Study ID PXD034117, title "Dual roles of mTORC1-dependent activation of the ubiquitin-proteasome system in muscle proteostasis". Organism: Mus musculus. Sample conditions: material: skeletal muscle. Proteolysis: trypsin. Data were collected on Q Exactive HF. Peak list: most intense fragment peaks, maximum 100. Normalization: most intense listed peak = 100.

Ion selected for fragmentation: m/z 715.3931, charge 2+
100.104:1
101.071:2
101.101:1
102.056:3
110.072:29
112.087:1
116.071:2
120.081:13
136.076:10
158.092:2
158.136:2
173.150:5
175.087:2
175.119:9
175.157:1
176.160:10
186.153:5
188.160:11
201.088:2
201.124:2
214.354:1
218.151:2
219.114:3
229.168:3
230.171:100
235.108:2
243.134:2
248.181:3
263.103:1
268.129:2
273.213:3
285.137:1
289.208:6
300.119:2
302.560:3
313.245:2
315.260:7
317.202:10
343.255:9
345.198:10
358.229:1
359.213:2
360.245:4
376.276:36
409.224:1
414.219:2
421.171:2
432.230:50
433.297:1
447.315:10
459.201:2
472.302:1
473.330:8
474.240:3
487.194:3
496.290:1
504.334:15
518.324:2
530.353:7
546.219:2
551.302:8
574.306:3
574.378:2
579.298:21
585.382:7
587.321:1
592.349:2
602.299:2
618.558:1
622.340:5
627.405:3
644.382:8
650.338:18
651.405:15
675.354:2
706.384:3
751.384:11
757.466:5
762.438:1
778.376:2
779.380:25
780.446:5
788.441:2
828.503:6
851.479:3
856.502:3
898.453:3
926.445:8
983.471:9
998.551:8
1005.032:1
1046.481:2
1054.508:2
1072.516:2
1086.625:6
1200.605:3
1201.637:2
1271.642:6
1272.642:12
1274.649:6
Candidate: [+229.1629]-SDFAEFGAK[+229.1629]
Estimated confidence: 99%
Elemental formula: C60[13C]8H102N12[15N]2O19; Theoretical neutral mass: 1428.7655 Da; Explained intensity: 59%; Cleavages seen: 8 of 8; From protein: Serine/threonine/tyrosine-interacting-like protein 2 (Styxl2, Q148W8); Position in protein: 1057-1065; Order taken from the database: none
Identified fragments:
intact tag: 230.171
b_2+: 432.230
y_1+: 376.276
b_5+: 779.380
b_3+: 579.298
b_4+: 650.338
y_3+: 504.334
y_4+: 651.405
imm. F: 120.081
a_5+: 751.384
b_1+: 317.202
y_2+: 447.315
b_7+: 983.471
b_6+: 926.445
a_3+: 551.302
y_7+: 998.551
a_1+: 289.208
y_5+: 780.446
a_4+: 622.340
precursor-H2O++: 706.384
imm. E: 102.056
a_6+: 898.453
y_6+: 851.479
int FA: 219.114
b_8+: 1054.508
int DF-CO: 235.108
b_2-H2O+: 414.219
int AE: 201.088
int DF: 263.103
y_5-H2O+: 762.438